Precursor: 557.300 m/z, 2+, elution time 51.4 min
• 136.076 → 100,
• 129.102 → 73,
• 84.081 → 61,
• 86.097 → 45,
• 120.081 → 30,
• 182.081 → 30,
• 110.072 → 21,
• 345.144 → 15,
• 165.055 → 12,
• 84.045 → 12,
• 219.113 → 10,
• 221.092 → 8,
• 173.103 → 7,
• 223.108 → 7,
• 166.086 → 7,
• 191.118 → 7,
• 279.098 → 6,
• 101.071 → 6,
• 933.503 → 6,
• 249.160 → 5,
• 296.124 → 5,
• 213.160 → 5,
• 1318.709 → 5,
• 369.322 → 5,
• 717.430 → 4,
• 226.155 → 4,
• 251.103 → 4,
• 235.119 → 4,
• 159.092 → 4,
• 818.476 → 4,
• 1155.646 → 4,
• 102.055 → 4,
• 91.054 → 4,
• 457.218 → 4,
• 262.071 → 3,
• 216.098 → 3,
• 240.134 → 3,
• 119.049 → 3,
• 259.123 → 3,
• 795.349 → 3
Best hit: YGVKVGLTNY - highly likely
Molecular formula: C52H80N12O15
Explained intensity: 50%
Species: Homo sapiens
Measured neutral mass: 1112.585 Da
Fragment ions: 182.08 y1, 296.12 y2, 221.09 b2, 717.43 b7, 818.48 b8, 279.10 y2-NH3, 933.50 y9-NH3, 84.08 imm. K-NH3, 86.10 imm. L/I, 136.08 imm. Y

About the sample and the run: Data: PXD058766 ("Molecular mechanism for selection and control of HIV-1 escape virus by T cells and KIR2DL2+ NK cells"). The study covers Homo sapiens and Human immunodeficiency virus 1. Conditions of this sample: strain: CD4.221-C*12:02; material: B lymphoblastoid cells; treatment: HIV-1 NL4-3 PolV472A infection; genotype: virus Pol V472A mutant; time: 3 days post infection; extract: HLA class I peptides (W6/32 immunoprecipitation); fraction: even fraction pool. The spectra come from peptides that were not subjected to protease digestion. The instrument in this experiment was Q Exactive HF.